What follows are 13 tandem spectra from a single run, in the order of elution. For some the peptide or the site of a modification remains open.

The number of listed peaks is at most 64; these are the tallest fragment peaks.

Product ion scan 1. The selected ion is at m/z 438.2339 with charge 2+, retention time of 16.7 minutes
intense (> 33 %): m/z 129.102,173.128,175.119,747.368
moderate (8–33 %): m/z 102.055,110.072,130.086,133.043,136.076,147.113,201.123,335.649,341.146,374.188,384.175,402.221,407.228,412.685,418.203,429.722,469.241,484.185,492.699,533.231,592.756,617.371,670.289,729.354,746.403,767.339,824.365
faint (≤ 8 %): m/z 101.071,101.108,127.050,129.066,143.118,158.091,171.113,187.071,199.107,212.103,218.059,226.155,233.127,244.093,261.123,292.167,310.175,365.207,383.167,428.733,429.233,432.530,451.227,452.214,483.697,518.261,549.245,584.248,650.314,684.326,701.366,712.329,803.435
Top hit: KPN(deam)QPYK
Chance of being right: 0.80
Next best: KPNQ(deam)PYK (0.15)
Observed mass: 874.453 Da
Peak annotations (best match): y1-H2O = 129.102, y6 = 747.368, y1 = 147.113, y3 = 407.228, y1-NH3 = 130.086, prec-NH3^2 = 429.722, b6 = 729.354, y6^2 = 374.188, imm Y = 136.076, int. PN(deam)Q = 341.146, b4 = 469.241, a1 = 101.108, y2 = 310.175, y5 = 650.314, b2 = 226.155, y4-NH3 = 518.261, b4-NH3 = 452.214, imm Q = 101.071, a6 = 701.366, y2-H2O = 292.167, b4-H2O = 451.227, b6-NH3 = 712.329, prec-H2O^2 = 429.233

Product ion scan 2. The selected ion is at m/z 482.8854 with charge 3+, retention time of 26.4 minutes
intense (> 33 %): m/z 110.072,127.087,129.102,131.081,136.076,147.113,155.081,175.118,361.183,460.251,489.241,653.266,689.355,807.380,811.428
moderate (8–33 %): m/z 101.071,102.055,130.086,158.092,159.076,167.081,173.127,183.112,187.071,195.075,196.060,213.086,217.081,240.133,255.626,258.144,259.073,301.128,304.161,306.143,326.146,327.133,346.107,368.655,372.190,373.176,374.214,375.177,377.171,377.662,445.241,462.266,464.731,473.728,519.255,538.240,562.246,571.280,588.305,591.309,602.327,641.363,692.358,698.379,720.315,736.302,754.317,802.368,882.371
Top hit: GPDGYPGEAGSPGER selected as M+1
Chance of being right: 0.40
Next best: FMERC(cam)MPEAFK selected as M+1 (0.10)
Observed mass: 1445.634 Da (M+1 peak)
Peak annotations (best match): y3 = 361.183, imm Y = 136.076, a2 = 127.087, y1 = 175.118, b2 = 155.081, b4 = 327.133, imm E = 102.055, y2 = 304.161, y8 = 802.368, y1-NH3 = 158.092

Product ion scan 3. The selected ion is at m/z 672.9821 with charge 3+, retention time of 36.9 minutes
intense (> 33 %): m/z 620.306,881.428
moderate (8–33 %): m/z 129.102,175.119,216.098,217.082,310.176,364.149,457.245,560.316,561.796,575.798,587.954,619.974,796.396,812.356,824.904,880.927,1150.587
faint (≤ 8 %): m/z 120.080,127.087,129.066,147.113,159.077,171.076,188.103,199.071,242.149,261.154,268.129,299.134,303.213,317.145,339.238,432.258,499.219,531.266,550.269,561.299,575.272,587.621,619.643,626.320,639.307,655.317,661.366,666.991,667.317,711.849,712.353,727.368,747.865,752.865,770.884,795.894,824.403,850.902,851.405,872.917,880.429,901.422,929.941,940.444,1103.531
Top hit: TNTC(cam)STTTPLKC(triox)TGAEKR
Chance of being right: 0.90
Formula: C78H137N25O33S2; Monoisotopic mass: 2015.9252 Da; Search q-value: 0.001; Observed mass: 2015.924 Da; Residues the ladder does not order: T1-N2, P9-L10, G14-A15
Peak annotations: y10^2 = 575.798, b2 = 216.098, y1 = 175.119, y10 = 1150.587, y7 = 812.356, y5 = 560.316, y2 = 303.213, y6 = 661.366, y14^2 = 770.884, y3 = 432.258, y16^2 = 901.422, y15^2 13C = 851.405, y8 = 940.444, int. PLK = 339.238, b3 = 317.145, y15^2 = 850.902, y13^2 = 727.368, b2-NH3 = 199.071, b3-H2O = 299.134, y11^2 = 626.320, a2 = 188.103

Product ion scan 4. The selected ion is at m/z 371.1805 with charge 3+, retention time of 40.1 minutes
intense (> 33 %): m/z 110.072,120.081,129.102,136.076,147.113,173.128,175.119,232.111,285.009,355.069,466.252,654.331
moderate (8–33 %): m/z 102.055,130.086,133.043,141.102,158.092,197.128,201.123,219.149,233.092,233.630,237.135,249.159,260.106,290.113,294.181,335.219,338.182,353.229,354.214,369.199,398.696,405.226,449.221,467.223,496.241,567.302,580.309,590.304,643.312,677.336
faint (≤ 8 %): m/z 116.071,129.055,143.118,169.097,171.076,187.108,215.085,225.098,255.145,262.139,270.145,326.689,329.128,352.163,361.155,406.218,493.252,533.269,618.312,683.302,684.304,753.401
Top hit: TD(-h2o)VHSPGNFR
Chance of being right: 0.20
Next best: T(-h2o)DVHSPGNFR (0.10); TDVHS(-h2o)PGNFR (0.05)
Observed mass: 1110.520 Da
Peak annotations (best match): y1 = 175.119, imm H = 110.072, imm F = 120.081, y5 = 590.304, y6 = 677.336, y7-H2O^2 = 398.696, y1-NH3 = 158.092, y4 = 493.252, a2 = 171.076, a3 = 270.145

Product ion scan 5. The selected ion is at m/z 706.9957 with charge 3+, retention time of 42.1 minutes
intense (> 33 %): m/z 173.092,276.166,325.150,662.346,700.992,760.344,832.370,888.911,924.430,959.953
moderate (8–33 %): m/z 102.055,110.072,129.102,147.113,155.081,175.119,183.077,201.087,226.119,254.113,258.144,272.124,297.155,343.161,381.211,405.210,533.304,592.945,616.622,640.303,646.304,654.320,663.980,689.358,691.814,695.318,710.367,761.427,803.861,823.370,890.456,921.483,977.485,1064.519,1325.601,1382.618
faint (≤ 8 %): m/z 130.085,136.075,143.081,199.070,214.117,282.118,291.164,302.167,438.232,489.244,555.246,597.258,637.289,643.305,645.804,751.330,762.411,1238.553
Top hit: EAAALGSHGSC(pam)SSEVEKETR
Chance of being right: 0.75
Observed mass: 2117.965 Da
Peak annotations: y15^2 = 832.370, y16^2 = 888.911, y18^2 = 959.953, a2 = 173.092, b4-H2O = 325.150, y2 = 276.166, prec-H2O^3 = 700.992, y13^2 = 760.344, y5 = 662.346, y17^2 = 924.430, b2 = 201.087, b3 = 272.124, b3-H2O = 254.113, y12 = 1382.618, y4 = 533.304, y12^2 = 691.814, y14^2 = 803.861, b4 = 343.161, a1 = 102.055, y3 = 405.210, b2-H2O = 183.077, imm H = 110.072, y15-H2O^2 = 823.370, y7 = 890.456, y9 = 1064.519, y8 = 977.485, y1 = 175.119, y17^3 = 616.622, int. EK = 258.144, y18^3 = 640.303, y6^2 = 381.211, y11 = 1325.601, y19^3 = 663.980, int. GSH = 282.118, b5-H2O = 438.232, int. AA = 143.081, int. AAA = 214.117, y8^2 = 489.244

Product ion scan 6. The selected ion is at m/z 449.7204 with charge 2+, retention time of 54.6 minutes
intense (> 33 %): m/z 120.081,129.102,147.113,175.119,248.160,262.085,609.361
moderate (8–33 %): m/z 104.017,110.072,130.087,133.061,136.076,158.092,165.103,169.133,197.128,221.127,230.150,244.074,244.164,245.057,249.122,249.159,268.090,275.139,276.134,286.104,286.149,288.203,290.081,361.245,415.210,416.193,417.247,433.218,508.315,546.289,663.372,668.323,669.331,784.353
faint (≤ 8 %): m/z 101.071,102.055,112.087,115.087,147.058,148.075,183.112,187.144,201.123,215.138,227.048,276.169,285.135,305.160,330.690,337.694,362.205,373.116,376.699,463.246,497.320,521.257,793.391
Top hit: DC(pam)TFITK
Chance of being right: 0.75
Observed mass: 897.426 Da
Peak annotations: y1-H2O = 129.102, imm F = 120.081, y2 = 248.160, y5 = 609.361, a2 = 262.085, y1 = 147.113, y1-NH3 = 130.087, y4 = 508.315, y3 = 361.245, y2-H2O = 230.150, b2 = 290.081, int. TFI = 362.205, b3-H2O = 373.116

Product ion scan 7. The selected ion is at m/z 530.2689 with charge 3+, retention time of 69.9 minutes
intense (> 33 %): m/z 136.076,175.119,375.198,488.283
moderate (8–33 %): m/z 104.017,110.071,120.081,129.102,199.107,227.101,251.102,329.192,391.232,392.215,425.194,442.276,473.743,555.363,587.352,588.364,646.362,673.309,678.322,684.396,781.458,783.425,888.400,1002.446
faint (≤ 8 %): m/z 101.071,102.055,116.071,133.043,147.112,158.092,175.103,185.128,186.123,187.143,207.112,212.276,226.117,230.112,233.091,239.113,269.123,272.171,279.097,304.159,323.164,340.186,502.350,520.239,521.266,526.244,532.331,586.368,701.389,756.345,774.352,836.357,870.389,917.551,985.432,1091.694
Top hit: C(pam)LHTFTNNVIAER
Chance of being right: 0.70
Observed mass: 1587.785 Da
Peak annotations: y4 = 488.283, y3 = 375.198, y1 = 175.119, imm H = 110.071, imm F = 120.081, y5 = 587.352, b8 = 1002.446, b7 = 888.400, b5 = 673.309, b3 = 425.194, b4 = 526.244, b7-H2O = 870.389, y1-NH3 = 158.092, b6-H2O = 756.345, y2 = 304.159, y6 = 701.389, b8-NH3 = 985.432, b6 = 774.352, int. IA = 185.128, int. HT = 239.113, imm E = 102.055

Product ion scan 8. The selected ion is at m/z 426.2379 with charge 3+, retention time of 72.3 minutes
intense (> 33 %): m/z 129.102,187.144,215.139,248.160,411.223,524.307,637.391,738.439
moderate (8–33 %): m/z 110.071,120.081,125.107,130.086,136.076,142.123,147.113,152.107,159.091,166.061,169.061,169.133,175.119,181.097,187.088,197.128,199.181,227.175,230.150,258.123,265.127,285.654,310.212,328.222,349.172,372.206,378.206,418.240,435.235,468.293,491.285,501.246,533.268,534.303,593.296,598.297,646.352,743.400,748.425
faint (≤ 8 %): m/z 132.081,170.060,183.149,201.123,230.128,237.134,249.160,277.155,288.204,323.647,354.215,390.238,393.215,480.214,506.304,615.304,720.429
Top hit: (fo)-HVLGVPLDDRK
Chance of being right: 0.80
Observed mass: 1275.692 Da
Peak annotations: y1-H2O = 129.102, b4 = 435.235, y1 = 147.113, b1 = 166.061, y4 = 533.268, y6^2 = 372.206, y6 = 743.400, y1-NH3 = 130.086, b2 = 265.127, y5 = 646.352, imm H = 110.071, y3 = 418.240, b5 = 534.303, a5 = 506.304, a2 = 237.134

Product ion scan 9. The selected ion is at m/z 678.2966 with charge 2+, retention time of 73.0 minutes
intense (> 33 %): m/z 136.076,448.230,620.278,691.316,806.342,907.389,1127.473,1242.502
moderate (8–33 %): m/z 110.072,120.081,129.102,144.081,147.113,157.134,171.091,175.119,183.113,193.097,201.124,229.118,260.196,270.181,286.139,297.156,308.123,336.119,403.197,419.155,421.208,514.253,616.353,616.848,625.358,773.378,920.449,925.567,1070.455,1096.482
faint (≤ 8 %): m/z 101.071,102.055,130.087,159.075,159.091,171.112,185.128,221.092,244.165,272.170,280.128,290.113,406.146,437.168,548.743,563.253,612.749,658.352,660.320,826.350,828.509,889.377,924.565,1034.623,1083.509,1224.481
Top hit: LN(deam)GYTDAGDSWR
Chance of being right: 0.99
Formula: C58H82N16O22; Monoisotopic mass: 1354.5790 Da; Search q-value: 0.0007; Observed mass: 1354.579 Da; Residues the ladder does not order: S10-W11
Peak annotations: y8 = 907.389, y6 = 691.316, y7 = 806.342, imm Y = 136.076, y11 = 1242.502, y5 = 620.278, y3 = 448.230, y10 = 1127.473, y1 = 175.119, b2 = 229.118, y9 = 1070.455, b3 = 286.139, int. N(deam)GY = 336.119, a2 = 201.124, int. GY-CO = 193.097, int. N(deam)GYT = 437.168, imm W = 159.091, y11-H2O = 1224.481, int. GY = 221.092, y11-H2O^2 = 612.749, y4 = 563.253, y8-H2O = 889.377

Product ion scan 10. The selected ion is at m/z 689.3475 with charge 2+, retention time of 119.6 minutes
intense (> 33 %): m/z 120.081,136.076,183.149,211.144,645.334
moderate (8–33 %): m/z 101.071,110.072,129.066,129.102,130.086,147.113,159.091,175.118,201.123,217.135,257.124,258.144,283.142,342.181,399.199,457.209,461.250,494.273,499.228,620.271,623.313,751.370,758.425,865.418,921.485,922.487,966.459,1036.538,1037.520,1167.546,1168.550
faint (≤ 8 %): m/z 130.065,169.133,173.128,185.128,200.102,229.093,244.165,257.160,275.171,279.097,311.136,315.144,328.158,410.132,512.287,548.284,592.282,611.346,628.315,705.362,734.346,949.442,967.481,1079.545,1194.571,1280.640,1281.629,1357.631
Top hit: PLMDYLPSWQK
Chance of being right: 0.99
Formula: C65H96N14O17S; Monoisotopic mass: 1376.6799 Da; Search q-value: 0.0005; Observed mass: 1376.680 Da; Residues the ladder does not order: none
Peak annotations: a2 = 183.149, y5 = 645.334, b2 = 211.144, imm Y = 136.076, y9 13C = 1168.550, y1-H2O = 129.102, imm Q = 101.071, y9 = 1167.546, b4 = 457.209, imm W = 159.091, y1 = 147.113, int. PSWQ = 499.228, b3 = 342.181, y6 = 758.425, y2-NH3 = 258.144, y7 13C = 922.487, y3 = 461.250, y7 = 921.485, y1-NH3 = 130.086, b5 = 620.271, a5 = 592.282, int. DY = 279.097, y2-H2O = 257.160, y5-NH3 = 628.315, y2 = 275.171, y10 = 1280.640, y4 = 548.284, int. WQ = 315.144

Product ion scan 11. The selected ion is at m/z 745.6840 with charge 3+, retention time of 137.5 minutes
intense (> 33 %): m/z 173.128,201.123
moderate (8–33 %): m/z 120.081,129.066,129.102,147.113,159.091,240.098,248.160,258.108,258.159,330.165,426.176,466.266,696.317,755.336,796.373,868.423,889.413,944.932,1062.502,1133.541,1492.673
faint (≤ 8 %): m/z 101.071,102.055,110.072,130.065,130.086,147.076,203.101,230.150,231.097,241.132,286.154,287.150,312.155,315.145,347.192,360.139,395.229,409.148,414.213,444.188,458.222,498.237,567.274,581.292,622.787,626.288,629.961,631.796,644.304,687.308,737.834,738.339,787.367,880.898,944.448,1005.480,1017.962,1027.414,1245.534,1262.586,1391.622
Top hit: SLEQWVTEEAGHLC(pam)DAFTK
Chance of being right: 0.90
Formula: C98H147N25O33S; Monoisotopic mass: 2234.0314 Da; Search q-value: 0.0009; Observed mass: 2234.030 Da; Residues the ladder does not order: S1-L2
Peak annotations: a2 = 173.128, b2 = 201.123, y14^2 = 796.373, int. EQ = 258.108, int. EQ-H2O = 240.098, imm W = 159.091, y2 = 248.160, y15^2 = 889.413, y6 = 755.336, y9 = 1062.502, y13 = 1492.673, y4 = 466.266, b3 = 330.165, int. WV-CO = 258.159, y10 = 1133.541, y1 = 147.113, y7 = 868.423, imm F = 120.081, int. EQW-H2O = 426.176, y16-NH3^2 = 944.932, y12^2 = 696.317, y1-H2O = 129.102, int. AG = 129.066, y8 = 1005.480, y11 = 1262.586, y3 = 395.229, y10^2 = 567.274, imm E = 102.055, y11^2 = 631.796, y1-NH3 = 130.086, b4 = 458.222, y12 = 1391.622, y13-H2O^2 13C = 738.339, int. EQW = 444.188, b5 = 644.304, int. TE = 231.097, int. TEE = 360.139, y5 = 581.292, int. QW = 315.145, y17^2 = 1017.962, int. WV = 286.154, y13-H2O^2 = 737.834, b3-H2O = 312.155, int. QW-CO = 287.150, y2-H2O = 230.150, imm Q = 101.071, y11-H2O^2 = 622.787, y14-H2O^2 = 787.367, int. TE-CO = 203.101, int. QWV = 414.213, y15-NH3^2 = 880.898, b5-H2O = 626.288, imm H = 110.072, y12-H2O^2 = 687.308

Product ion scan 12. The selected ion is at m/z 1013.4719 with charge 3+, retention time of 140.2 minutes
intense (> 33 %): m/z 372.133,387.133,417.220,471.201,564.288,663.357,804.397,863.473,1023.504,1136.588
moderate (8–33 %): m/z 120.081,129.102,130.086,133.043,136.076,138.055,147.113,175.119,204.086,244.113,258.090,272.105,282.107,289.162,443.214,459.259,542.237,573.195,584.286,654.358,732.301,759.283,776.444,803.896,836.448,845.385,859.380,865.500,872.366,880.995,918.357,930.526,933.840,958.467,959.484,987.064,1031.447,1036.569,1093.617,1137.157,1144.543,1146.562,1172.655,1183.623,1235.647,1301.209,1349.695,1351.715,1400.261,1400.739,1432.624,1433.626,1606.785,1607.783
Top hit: not identified
Observed mass: 3037.394 Da

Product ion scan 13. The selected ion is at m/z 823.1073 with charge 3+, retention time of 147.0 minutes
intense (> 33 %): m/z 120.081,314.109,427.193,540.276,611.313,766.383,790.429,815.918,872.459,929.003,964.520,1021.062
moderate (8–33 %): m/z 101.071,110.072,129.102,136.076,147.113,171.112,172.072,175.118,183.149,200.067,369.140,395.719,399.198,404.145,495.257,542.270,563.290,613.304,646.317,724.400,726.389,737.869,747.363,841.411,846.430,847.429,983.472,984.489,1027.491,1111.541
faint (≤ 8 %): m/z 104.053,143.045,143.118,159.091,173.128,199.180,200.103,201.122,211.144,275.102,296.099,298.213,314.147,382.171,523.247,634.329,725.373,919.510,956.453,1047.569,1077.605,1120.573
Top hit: (fo)-GGGNLLAIIVGGAQEALDARPGAYR
Chance of being right: 0.90
Formula: C107H175N33O34; Monoisotopic mass: 2466.2979 Da; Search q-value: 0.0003; Observed mass: 2466.300 Da; Residues the ladder does not order: G1-G2, G12-D18, A19-R20, P21-Y24
Peak annotations: y19^2 = 964.520, b5 = 427.193, y15^2 = 766.383, b4 = 314.109, y17^2 = 872.459, y18^2 = 929.003, b6 = 540.276, y16^2 = 815.918, y20^2 = 1021.062, b7 = 611.313, y7 = 790.429, y14^2 = 737.869, y1 = 175.118, imm Y = 136.076, y7^2 = 395.719, b3 = 200.067, b8 = 724.400, y5 = 563.290, a5 = 399.198, a3 = 172.072, imm Q = 101.071, int. AQ = 200.103, b4-H2O = 296.099, b2 = 143.045, int. GGAQ = 314.147, b6-NH3 = 523.247, y21^2 = 1077.605, int. LLA = 298.213

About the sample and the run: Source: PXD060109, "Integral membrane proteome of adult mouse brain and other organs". The analysed material came from Mus musculus. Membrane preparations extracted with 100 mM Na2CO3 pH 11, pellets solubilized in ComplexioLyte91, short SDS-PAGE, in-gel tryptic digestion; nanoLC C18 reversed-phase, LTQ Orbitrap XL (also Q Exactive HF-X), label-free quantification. The sample: genotype: wild type; material: intestine; extract: integral membrane fraction (carbonate-extracted); time: adult. The digest was prepared with trypsin.